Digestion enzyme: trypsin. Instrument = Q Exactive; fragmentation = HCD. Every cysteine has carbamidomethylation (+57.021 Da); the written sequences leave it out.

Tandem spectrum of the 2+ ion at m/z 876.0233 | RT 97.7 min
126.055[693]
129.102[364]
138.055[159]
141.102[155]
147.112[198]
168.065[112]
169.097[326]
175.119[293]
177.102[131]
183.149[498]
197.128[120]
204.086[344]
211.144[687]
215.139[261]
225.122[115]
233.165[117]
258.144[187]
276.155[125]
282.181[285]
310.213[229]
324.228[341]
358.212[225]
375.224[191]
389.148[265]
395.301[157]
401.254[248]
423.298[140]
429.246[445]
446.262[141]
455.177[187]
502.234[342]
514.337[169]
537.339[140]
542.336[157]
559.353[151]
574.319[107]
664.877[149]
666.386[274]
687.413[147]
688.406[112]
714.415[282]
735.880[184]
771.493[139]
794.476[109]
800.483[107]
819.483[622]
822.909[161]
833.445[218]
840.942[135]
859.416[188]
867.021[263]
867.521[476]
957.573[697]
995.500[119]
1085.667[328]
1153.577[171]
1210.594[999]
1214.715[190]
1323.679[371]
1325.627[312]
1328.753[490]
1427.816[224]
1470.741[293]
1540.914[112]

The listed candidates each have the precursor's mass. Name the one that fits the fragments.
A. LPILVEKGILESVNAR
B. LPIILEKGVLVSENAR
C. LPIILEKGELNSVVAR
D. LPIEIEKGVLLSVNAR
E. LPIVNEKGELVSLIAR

Choose E, LPIVNEKGELVSLIAR.

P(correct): 99%
Marked peaks:
ion	m/z
y1	175.119
a2	183.149
b2	211.144
int EK	258.144
int PIV	310.213
b3	324.228
a4	395.301
b4	423.298
b5	537.339
y5	559.353
y12 2+	664.877
b6	666.386
y13 2+	714.415
b7	794.476
y15 2+	819.483
precursor-H2O 2+	867.021
precursor-H2O 2+ 13C	867.521
y9	957.573
y10	1085.667
y11	1214.715
y12	1328.753
y13	1427.816
y14	1540.914
Another precursor seems to contribute: APIFIGSADDVKDYLK (2+, m/z 876.46): y1 147.112, b2 169.097, b3 282.181, b4 429.246, b5 542.336, y8 995.500, y10 1153.577, y11 1210.594, y12 1323.679, y13 1470.741